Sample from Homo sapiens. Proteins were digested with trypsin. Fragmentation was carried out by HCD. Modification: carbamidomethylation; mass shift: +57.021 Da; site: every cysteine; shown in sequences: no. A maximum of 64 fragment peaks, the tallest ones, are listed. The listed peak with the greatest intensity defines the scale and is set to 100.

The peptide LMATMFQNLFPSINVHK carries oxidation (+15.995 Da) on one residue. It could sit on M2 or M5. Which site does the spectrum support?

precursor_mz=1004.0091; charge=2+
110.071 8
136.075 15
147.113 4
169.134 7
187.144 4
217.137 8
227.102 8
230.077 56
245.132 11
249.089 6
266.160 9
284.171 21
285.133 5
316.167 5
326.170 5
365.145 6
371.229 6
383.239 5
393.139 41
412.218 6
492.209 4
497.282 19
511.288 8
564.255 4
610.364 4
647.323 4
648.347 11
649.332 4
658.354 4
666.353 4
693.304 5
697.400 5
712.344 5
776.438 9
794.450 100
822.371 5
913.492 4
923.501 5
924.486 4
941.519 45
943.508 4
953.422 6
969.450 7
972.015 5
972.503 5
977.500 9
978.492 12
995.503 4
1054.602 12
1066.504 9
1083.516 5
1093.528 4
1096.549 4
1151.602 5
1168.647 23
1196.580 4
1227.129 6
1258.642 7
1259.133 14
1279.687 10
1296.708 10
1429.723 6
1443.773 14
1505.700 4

Answer: M5 (LMATM[+15.9949]FQNLFPSINVHK). Looking at b2 at 245.132 and b3 at 316.167, the match is with M5, not with M2.

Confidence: very high, 99%
Interpreted peaks: 110.071 [immonium H], 147.113 [y1], 217.137 [a2], 245.132 [b2], 249.089 [internal-TM[+15.9949]], 266.160 [y2-H2O], 284.171 [y2], 316.167 [b3], 383.239 [y3], 412.218 [internal-PSIN], 497.282 [y4], 511.288 [internal-PSINV], 564.255 [b5], 610.364 [y5], 647.323 [b6-CH4SO], 648.347 [internal-PSINVH], 693.304 [b6-H2O], 697.400 [y6], 776.438 [y7-H2O], 794.450 [y7], 923.501 [y8-H2O], 924.486 [y8-NH3], 941.519 [y8], 953.422 [b8], 972.015 [prec-CH4SO^2+], 995.503 [prec-NH3^2+], 1054.602 [y9], 1066.504 [b9], 1168.647 [y10], 1279.687 [y11-NH3], 1296.708 [y11], 1443.773 [y12]